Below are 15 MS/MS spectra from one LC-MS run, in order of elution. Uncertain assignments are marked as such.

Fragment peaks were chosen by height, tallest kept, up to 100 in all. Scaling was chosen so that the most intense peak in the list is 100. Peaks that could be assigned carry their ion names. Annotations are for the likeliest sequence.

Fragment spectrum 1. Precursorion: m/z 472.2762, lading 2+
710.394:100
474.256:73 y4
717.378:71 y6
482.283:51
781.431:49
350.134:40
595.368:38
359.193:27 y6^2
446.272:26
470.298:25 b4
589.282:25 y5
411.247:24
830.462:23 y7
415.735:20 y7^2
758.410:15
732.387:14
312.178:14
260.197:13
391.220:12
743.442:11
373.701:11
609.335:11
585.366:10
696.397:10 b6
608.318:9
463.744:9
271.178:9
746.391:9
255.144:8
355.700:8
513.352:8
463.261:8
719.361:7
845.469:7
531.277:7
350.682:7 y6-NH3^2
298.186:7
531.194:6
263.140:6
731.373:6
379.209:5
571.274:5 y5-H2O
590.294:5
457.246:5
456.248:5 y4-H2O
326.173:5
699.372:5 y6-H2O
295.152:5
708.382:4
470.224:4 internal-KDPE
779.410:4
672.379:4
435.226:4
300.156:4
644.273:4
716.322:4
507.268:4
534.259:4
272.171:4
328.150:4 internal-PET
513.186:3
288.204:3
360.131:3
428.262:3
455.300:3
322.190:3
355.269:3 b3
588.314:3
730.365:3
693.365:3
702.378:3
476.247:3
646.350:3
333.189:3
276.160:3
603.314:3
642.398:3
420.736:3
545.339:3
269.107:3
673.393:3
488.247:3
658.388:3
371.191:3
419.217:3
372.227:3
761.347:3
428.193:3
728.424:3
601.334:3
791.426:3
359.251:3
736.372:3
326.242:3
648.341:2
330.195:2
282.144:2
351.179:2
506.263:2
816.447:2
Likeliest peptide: LLKDPETK
Estimated confidence: 0.98
Calculated mass: 942.5386 Da
Intensity explained: 29%
Measured neutral mass: 942.538 Da
Residues whose order the peaks leave open: P5-E6, T7-K8

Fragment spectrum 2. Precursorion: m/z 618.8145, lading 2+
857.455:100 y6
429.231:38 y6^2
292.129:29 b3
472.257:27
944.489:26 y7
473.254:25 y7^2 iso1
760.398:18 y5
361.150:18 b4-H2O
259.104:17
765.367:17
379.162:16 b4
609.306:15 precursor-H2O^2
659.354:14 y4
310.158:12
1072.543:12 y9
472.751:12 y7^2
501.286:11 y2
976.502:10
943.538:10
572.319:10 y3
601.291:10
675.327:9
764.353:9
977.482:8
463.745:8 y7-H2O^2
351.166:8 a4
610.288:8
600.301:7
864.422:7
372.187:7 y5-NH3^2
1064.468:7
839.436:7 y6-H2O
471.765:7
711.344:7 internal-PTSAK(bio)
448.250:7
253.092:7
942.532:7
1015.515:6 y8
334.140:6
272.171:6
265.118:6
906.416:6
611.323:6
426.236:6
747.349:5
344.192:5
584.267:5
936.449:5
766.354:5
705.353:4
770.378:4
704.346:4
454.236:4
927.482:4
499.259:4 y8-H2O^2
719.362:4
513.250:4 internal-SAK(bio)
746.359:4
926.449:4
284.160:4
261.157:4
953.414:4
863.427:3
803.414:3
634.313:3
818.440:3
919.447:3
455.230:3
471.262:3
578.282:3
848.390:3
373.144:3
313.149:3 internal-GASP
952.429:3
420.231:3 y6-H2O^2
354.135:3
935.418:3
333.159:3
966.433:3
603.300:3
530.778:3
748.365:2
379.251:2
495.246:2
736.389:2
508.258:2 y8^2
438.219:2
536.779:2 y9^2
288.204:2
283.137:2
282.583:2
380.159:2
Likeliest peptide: YGASPTSAK(bio)K picked at isotope +1
Estimated confidence: 0.30
Not ruled out: YGASPTSAKK(bio) picked at isotope +1, probability 0.10
The site of the modification is ambiguous.
Measured neutral mass: 1235.614 Da (M+1 peak)

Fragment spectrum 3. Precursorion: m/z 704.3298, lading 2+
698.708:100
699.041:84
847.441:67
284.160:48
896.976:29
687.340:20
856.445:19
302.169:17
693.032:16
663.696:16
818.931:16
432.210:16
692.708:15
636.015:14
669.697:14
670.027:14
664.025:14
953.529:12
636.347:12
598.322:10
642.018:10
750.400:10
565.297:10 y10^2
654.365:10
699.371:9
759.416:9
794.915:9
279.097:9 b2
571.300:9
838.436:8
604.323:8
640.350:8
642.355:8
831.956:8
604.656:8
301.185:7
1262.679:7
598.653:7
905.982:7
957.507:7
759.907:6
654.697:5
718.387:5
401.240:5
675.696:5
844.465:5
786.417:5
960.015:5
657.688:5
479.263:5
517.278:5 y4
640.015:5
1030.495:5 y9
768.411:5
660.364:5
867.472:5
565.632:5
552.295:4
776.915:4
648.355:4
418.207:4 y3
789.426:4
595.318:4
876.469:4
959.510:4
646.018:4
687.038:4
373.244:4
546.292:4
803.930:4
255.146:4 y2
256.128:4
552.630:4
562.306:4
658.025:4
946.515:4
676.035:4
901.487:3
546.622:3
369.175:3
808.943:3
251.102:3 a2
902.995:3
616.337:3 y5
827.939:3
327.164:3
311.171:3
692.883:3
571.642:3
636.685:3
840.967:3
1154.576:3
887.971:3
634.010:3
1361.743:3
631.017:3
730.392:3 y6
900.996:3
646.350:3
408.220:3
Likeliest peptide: YDVGNENVVYVH
Estimated confidence: 0.80
Measured neutral mass: 1406.645 Da

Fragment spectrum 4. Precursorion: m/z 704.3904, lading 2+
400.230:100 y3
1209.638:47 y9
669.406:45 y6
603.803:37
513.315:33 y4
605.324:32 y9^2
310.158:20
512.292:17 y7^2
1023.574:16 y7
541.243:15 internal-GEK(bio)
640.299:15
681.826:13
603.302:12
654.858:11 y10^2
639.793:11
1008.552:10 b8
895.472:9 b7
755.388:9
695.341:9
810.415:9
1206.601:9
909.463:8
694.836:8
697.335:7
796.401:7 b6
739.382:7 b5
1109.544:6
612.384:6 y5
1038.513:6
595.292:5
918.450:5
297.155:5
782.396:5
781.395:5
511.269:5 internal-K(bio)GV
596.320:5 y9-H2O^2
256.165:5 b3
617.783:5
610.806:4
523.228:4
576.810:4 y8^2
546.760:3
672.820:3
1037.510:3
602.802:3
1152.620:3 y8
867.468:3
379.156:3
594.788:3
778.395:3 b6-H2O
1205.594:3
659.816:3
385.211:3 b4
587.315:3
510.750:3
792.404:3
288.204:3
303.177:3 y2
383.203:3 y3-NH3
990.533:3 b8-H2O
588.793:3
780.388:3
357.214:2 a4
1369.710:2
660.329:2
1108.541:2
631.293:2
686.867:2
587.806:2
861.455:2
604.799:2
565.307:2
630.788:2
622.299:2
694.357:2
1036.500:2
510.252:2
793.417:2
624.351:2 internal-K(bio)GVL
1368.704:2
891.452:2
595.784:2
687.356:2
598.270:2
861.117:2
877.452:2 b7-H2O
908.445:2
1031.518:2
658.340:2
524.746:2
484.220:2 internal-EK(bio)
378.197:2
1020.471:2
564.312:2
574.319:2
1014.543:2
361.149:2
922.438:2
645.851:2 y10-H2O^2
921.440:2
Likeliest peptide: VVGEK(bio)GVLPQR
Estimated confidence: 0.90
Calculated mass: 1406.7704 Da
Intensity explained: 55%
Measured neutral mass: 1406.766 Da
Residues whose order the peaks leave open: Q10-R11

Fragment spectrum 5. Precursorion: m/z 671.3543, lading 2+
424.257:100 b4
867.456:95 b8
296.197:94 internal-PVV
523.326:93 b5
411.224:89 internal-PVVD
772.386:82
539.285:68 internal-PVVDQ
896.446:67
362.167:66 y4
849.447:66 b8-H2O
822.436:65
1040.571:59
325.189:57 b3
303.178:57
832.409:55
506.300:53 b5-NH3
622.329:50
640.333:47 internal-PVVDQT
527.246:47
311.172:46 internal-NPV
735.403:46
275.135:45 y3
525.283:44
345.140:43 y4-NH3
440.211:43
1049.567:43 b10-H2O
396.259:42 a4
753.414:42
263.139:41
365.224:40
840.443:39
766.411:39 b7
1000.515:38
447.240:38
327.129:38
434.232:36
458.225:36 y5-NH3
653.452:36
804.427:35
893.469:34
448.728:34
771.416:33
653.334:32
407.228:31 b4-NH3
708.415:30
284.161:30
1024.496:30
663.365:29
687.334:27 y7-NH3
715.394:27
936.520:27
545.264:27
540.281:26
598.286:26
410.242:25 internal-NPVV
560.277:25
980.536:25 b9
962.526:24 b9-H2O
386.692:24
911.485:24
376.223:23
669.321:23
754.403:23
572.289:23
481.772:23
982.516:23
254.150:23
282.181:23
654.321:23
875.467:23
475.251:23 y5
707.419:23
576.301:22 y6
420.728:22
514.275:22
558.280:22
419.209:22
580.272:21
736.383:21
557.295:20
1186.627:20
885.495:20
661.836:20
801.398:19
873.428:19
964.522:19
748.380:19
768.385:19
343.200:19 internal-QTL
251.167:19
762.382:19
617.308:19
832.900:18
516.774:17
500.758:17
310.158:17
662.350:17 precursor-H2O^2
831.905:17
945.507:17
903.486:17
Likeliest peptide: LNPVVDQTLSAAN
Estimated confidence: 0.99
Calculated mass: 1340.6936 Da
Intensity explained: 38%
Measured neutral mass: 1340.694 Da
Residues whose order the peaks leave open: L1-P3, D6-Q7, A11-N13

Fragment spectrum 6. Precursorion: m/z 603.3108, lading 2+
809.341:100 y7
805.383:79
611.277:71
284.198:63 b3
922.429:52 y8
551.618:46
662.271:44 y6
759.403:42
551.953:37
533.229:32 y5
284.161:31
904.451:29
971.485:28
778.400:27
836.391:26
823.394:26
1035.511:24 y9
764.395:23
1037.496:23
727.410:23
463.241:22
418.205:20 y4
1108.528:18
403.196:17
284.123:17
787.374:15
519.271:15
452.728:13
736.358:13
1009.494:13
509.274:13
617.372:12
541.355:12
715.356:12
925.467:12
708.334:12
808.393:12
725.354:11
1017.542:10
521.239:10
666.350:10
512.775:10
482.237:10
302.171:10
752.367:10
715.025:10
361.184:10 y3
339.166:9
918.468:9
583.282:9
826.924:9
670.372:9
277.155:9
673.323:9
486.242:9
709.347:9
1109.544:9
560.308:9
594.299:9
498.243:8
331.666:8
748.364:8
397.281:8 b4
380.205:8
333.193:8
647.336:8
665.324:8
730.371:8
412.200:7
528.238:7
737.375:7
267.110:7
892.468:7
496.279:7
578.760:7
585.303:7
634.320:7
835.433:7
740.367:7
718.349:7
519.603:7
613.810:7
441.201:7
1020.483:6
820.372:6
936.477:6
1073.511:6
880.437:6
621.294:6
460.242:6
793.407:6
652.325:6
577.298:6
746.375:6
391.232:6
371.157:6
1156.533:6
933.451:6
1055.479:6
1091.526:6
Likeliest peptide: AVLLFEN(deam)GDAR
Estimated confidence: 0.99
Calculated mass: 1204.6088 Da
Intensity explained: 23%
Taxon: Myxococcus xanthus
Measured neutral mass: 1204.607 Da
Residues whose order the peaks leave open: A1-V2, D9-R11

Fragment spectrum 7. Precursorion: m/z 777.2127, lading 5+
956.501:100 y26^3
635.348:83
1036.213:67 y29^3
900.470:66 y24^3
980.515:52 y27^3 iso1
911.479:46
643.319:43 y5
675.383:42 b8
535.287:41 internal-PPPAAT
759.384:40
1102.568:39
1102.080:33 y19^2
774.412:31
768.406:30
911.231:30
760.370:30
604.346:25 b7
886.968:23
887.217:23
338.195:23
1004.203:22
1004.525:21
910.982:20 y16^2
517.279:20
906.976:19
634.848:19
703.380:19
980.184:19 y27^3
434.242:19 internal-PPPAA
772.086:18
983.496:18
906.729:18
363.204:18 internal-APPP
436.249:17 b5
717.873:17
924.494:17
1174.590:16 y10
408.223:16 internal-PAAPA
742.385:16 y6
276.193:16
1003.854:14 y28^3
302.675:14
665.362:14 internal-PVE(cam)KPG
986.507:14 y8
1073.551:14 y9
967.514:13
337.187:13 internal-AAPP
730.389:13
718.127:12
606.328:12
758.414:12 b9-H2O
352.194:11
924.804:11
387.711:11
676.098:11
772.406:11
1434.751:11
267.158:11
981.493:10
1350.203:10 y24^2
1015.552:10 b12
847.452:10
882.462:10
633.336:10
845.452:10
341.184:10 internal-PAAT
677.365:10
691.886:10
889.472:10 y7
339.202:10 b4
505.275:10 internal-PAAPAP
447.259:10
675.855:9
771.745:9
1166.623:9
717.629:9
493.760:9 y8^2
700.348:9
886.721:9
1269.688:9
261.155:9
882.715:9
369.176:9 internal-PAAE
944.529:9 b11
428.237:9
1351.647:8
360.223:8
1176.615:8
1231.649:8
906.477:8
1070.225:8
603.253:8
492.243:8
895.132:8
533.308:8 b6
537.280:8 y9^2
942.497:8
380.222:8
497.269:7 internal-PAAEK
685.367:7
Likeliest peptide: VAAPPPAATPAAPAPAAEKPVE(cam)KPGHQVTSPFVGTFYR
Estimated confidence: 0.25
Not ruled out: VAAPPPAATPAAPAPAAEKPVEKPGH(cam)QVTSPFVGTFYR, probability 0.05
The site of the modification is ambiguous.
Measured neutral mass: 3881.027 Da

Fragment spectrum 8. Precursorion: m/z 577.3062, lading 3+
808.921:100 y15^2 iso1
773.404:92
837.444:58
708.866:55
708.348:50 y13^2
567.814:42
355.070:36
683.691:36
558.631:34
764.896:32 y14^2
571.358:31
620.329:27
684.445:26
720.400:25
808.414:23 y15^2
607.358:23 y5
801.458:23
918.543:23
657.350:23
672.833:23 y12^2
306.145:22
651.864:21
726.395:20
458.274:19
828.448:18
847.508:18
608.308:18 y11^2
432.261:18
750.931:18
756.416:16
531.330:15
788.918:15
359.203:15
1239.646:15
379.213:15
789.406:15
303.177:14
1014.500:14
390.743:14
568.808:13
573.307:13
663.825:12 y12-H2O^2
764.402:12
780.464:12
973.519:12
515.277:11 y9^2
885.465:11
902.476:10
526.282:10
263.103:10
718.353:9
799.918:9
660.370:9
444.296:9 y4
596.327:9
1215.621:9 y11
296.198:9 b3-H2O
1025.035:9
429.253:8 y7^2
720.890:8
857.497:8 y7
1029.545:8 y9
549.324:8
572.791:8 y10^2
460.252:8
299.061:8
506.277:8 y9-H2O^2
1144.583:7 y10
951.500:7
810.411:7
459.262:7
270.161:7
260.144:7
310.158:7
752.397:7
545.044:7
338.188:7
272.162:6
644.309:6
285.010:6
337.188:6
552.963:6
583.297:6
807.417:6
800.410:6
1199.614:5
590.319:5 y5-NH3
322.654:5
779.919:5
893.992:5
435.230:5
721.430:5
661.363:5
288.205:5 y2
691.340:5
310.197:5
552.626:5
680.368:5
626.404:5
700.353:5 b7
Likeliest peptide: LSLAEADGDHIYGVIR picked at isotope +1
Estimated confidence: 0.99
Calculated mass: 1727.8842 Da
Intensity explained: 24%
Taxon: Myxococcus xanthus
Measured neutral mass: 1728.897 Da (M+1 peak)
Residues whose order the peaks leave open: G8-D9, H10-I11, G13-V14, I15-R16

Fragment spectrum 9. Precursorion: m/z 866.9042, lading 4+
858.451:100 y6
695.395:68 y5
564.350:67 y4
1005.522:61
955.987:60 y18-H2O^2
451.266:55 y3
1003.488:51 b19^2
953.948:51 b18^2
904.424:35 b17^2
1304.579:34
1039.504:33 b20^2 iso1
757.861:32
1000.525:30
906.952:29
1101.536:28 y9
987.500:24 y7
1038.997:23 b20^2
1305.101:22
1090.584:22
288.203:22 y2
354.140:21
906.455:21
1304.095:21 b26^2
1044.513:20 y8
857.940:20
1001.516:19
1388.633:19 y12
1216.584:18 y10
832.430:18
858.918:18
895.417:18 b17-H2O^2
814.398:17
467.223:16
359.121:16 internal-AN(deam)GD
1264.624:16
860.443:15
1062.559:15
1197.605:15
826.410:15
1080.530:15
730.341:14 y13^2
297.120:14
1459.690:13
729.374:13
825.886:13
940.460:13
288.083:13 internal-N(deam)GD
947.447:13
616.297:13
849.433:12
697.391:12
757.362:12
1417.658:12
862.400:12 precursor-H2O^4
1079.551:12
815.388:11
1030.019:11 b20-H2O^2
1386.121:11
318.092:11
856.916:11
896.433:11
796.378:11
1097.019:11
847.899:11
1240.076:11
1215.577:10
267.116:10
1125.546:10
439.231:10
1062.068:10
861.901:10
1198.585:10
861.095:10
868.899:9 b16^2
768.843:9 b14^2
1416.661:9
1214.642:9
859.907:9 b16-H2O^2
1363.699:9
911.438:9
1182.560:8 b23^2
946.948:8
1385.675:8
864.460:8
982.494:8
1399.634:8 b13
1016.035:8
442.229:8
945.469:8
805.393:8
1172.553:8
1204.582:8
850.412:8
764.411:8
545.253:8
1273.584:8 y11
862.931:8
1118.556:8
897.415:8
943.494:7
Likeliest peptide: IAMTELDTSHDGQHISAVVAN(deam)GDGGEYMLYLR
Estimated confidence: 0.95
Calculated mass: 3463.6024 Da
Intensity explained: 46%
Measured neutral mass: 3463.588 Da
Residues whose order the peaks leave open: I1-Q13, I15-S16, L31-R32

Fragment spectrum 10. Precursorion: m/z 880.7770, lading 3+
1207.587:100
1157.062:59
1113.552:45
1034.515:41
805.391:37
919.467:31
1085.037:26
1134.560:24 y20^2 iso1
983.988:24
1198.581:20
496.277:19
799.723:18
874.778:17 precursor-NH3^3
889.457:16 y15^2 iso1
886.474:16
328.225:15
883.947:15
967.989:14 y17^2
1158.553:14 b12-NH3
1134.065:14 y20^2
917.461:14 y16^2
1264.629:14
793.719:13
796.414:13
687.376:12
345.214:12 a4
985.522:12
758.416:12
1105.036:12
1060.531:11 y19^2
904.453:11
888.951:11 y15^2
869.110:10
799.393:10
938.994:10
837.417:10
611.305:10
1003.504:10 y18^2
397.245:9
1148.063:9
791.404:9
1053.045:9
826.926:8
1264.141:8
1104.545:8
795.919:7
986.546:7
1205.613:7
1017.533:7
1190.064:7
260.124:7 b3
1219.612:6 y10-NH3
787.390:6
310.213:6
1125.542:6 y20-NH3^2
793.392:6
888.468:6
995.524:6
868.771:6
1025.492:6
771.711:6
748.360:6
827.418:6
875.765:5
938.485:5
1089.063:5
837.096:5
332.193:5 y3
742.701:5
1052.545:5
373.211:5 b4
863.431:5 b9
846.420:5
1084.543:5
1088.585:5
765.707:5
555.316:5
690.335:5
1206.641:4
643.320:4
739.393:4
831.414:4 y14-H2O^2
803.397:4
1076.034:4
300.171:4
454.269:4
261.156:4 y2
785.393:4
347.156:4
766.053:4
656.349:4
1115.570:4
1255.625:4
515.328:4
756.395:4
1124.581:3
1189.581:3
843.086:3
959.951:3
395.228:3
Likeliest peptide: TTGIFNATGPSQDLLMRDFLEANK picked at isotope +1
Estimated confidence: 0.90
Calculated mass: 2638.3061 Da
Intensity explained: 18%
Taxon: Myxococcus xanthus
Measured neutral mass: 2639.309 Da (M+1 peak)
Residues whose order the peaks leave open: T1-G3, P10-E21, N23-K24

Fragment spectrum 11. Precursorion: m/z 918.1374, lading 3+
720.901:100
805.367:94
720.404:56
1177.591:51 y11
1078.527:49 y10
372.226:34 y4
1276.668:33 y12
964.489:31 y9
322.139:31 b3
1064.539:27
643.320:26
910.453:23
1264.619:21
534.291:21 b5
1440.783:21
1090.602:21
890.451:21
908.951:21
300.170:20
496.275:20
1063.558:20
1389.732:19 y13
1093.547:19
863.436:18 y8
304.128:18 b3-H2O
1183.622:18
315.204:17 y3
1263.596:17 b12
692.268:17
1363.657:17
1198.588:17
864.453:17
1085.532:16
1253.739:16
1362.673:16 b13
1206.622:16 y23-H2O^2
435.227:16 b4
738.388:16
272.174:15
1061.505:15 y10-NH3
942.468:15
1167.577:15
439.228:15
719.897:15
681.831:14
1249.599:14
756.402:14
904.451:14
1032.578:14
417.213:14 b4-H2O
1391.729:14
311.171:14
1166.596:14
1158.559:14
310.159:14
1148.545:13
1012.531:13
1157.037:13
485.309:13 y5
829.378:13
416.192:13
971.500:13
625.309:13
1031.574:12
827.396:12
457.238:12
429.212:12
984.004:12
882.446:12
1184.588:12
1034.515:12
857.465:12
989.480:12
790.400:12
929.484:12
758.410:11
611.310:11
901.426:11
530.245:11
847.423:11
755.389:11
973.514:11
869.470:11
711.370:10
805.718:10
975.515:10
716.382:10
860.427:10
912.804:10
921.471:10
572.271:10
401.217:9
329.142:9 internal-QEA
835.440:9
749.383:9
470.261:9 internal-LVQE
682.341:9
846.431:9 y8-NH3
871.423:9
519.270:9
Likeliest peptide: GYTLVQEASDAQVIVVNTC(cam)AFIGPAK picked at isotope +1
Estimated confidence: 0.98
Calculated mass: 2750.3949 Da
Intensity explained: 26%
Taxon: Myxococcus xanthus
Measured neutral mass: 2751.390 Da (M+1 peak)
Residues whose order the peaks leave open: G1-T3, Q6-Q12, C19-F21, P24-K26

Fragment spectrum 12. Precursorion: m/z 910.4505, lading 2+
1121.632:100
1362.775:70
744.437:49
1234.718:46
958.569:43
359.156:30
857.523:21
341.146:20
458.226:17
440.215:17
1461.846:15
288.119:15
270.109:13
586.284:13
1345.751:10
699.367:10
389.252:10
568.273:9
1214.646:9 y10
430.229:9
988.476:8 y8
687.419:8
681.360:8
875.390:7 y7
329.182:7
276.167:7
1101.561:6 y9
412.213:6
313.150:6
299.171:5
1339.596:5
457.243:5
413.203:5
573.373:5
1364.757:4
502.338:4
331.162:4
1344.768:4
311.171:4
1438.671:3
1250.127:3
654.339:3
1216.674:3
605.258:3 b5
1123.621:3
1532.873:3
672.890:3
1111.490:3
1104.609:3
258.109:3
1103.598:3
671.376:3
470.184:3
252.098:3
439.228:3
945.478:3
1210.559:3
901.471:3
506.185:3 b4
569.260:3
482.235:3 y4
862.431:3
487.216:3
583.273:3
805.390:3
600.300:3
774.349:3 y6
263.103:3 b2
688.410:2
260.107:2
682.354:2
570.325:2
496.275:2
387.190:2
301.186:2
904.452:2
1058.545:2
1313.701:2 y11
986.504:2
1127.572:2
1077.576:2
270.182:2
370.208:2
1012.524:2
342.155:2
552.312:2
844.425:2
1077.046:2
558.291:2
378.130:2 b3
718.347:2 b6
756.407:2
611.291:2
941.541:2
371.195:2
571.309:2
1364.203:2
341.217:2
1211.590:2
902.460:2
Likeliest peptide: DFDQVLLLTYEGYSR picked at isotope +1
Estimated confidence: 0.85
Calculated mass: 1817.8836 Da
Intensity explained: 6%
Measured neutral mass: 1818.886 Da (M+1 peak)
Residues whose order the peaks leave open: D1-F2, Y10-E11, G12-R15

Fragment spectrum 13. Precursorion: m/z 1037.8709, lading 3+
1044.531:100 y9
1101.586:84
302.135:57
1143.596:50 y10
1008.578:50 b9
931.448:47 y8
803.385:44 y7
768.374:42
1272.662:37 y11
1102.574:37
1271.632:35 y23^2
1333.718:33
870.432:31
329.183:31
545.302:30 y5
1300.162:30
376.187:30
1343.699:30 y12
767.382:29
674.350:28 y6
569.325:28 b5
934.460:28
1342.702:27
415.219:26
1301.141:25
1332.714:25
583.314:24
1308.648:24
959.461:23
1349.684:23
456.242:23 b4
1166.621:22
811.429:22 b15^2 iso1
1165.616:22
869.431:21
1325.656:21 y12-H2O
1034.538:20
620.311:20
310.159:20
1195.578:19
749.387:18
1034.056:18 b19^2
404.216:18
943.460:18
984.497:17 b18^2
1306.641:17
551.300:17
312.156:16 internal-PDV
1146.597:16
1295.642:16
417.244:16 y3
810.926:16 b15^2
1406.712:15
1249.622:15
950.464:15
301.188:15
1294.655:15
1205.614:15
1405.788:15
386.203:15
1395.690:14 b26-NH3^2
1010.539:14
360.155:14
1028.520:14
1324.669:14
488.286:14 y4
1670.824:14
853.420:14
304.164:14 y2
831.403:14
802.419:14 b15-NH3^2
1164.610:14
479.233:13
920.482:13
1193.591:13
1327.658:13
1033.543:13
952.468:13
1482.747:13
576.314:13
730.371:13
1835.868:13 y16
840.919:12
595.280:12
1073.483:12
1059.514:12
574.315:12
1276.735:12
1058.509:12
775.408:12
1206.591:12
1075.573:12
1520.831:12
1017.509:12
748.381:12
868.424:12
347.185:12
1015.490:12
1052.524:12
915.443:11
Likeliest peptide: LNVELKPDVPGIEDTFAQ(deam)VLQEEGALER picked at isotope +1
Estimated confidence: 0.85
Not ruled out: LNVELKPDVPGIEDTFAQVLQEEGALER picked at isotope +2, probability 0.05
The extra dalton could be deamidation or an isotope peak.
Calculated mass: 3109.5819 Da
Intensity explained: 32%
Measured neutral mass: 3110.591 Da (M+1 peak)
Residues whose order the peaks leave open: L1-E4, K6-V9, P10-I12, E13-T15, E27-R28

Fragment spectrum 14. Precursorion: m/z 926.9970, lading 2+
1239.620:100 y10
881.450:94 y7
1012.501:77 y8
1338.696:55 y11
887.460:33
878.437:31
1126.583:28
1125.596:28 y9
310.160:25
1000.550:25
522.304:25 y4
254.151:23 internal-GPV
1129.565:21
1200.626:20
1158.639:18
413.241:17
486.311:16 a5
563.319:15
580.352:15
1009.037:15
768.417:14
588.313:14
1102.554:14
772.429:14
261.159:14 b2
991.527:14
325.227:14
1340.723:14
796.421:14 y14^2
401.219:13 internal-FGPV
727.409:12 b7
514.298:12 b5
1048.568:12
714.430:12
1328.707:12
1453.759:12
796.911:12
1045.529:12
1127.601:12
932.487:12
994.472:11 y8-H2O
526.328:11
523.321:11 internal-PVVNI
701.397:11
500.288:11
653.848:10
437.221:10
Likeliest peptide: LFGPVVNIMPFDYALR picked at isotope +1
Estimated confidence: 0.90
Calculated mass: 1850.9753 Da
Intensity explained: 50%
Measured neutral mass: 1851.979 Da (M+1 peak)
Residues whose order the peaks leave open: L1-F2, G3-V5, P10-D12, Y13-R16

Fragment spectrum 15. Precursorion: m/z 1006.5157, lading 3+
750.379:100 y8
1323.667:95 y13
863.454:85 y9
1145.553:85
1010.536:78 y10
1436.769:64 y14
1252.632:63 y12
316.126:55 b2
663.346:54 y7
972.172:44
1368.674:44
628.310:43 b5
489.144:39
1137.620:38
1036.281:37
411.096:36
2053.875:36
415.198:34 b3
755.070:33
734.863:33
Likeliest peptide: EWVNVEAGQN(deam)LGAVLLANQFLSGTTSAAR
Estimated confidence: 0.65
Not ruled out: EWVNVEAGQ(deam)NLGAVLLANQFLSGTTSAAR, probability 0.15; EWVNVEAGQNLGAVLLANQFLSGTTSAAR picked at isotope +1, probability 0.05; EWVN(deam)VEAGQNLGAVLLANQFLSGTTSAAR, probability 0.05
The extra dalton could be deamidation or an isotope peak.
Measured neutral mass: 3016.525 Da

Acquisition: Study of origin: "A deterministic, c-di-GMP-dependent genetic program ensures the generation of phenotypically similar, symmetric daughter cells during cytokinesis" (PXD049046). The sample comes from Myxococcus xanthus. Sample conditions: material: cells; treatment: biotin 100 µM and cephalexin 35 µg/ml; time: 4 h; medium: 1% CTT liquid medium; extract: streptavidin enrichment of biotinylated proteins, on-bead tryptic digest. The enzyme used for digestion was trypsin. MS/MS on Orbitrap Exploris 480, fragmentation by HCD.